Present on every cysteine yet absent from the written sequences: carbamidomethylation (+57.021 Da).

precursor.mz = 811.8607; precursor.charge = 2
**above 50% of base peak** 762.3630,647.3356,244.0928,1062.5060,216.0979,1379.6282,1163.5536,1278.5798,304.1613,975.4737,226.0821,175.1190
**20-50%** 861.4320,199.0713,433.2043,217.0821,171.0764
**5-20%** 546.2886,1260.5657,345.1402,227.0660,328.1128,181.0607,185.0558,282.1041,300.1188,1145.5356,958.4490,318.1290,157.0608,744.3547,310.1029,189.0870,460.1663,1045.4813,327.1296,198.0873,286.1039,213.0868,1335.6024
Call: NETDTSNVDTLEER
Confidence: 99%
Modifications: none
Calculated monoisotopic mass: 1621.7067 Da
Explained intensity: 93%
Bond coverage: 12 of 13
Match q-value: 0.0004
From protein: E3 SUMO-protein ligase NSE2 (LOC118282271, A0A2H1VD27)
Residues: 65-78
Organism: Spodoptera frugiperda
Observed mass: 1621.707 Da
Residues whose order the peaks leave open: N1-E2
Labelled peaks:
171.0764,int TS-H2O
175.1190,y1
189.0870,int TS
199.0713,int TD-H2O
216.0979,a2
217.0821,int TD
226.0821,b2-H2O
227.0660,b2-NH3
244.0928,b2
300.1188,int TDT-H2O
304.1613,y2
318.1290,int TDT
327.1296,b3-H2O
328.1128,b3-NH3
345.1402,b3
433.2043,y3
460.1663,b4
546.2886,y4
647.3356,y5
744.3547,y6-H2O
762.3630,y6
861.4320,y7
958.4490,y8-NH3
975.4737,y8
1045.4813,y9-NH3
1062.5060,y9
1145.5356,y10-H2O
1163.5536,y10
1260.5657,y11-H2O
1278.5798,y11
1379.6282,y12

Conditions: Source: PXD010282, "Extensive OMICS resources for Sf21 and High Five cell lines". Organisms in this study: Spodoptera frugiperda and Trichoplusia ni. Experimental condition: strain: Sf21; material: cells; extract: tryptic peptides, high pH reversed-phase prefractionated; method: MaxQuant Andromeda peak list, HCD FTMS. Cleavage enzyme: trypsin. Fragment m/z values are singly charged equivalents where a charge could be assigned, and as recorded otherwise.